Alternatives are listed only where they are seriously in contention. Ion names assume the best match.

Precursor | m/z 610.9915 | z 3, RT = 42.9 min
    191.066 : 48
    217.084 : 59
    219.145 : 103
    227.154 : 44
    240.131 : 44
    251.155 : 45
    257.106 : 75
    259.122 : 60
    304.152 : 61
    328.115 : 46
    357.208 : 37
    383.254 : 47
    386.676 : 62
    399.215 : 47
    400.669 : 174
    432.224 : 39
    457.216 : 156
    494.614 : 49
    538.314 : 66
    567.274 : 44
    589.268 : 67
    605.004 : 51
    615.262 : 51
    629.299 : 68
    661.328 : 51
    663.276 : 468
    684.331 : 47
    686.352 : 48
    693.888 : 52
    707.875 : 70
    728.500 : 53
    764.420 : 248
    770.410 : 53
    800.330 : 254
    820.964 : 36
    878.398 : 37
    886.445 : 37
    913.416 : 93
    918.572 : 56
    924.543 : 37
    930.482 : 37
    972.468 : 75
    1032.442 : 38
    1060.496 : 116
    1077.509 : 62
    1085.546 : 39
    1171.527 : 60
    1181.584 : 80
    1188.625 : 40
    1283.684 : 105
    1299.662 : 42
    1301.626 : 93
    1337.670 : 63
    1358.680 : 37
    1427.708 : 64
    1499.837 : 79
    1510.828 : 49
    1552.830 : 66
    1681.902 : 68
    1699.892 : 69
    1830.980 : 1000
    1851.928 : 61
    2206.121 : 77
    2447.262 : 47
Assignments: 191.066 -> y2+, 304.152 -> y3+, 918.572 -> y8+, 663.276 -> b5+, 800.330 -> b6+, 400.669 -> b6++, 913.416 -> b7+, 457.216 -> b7++, 1060.496 -> b8+, 707.875 -> b11++, 764.420 -> b12++, 820.964 -> b13++, 399.215 -> y4-H2O+, 1699.892 -> y14-H2O+, 1171.527 -> b9-NH3+, 1283.684 -> b10-H2O+, 1510.828 -> b12-NH3+, 605.004 -> precursor-H2O+++, 1830.980 -> precursor+, 251.155 -> HL internal
Assignment: [+42.0106]-ARDYDHLFKLLIIGD [probable]
Modified residues: acetylation on the N-terminus | Calculated mass: 1829.9676 Da | Share of listed intensity explained: 57% | Cleavages seen: 7 of 14 | Organism: Homo sapiens | Observed mass: 1829.953 Da

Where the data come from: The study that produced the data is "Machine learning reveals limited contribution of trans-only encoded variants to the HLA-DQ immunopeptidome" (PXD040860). Organism of origin: Homo sapiens. Sample details: run type: fraction series; strain: IHW09013; material: HLA-homozygous B lymphoblastoid cells; medium: RPMI with 15% fetal bovine serum and sodium pyruvate; extract: HLA-DQ-bound peptides (SPVL3 antibody affinity eluate); fraction: RP-HPLC fraction 27. The peptides under study were measured in the absence of a protease digestion step. Instrument | TripleTOF 5600.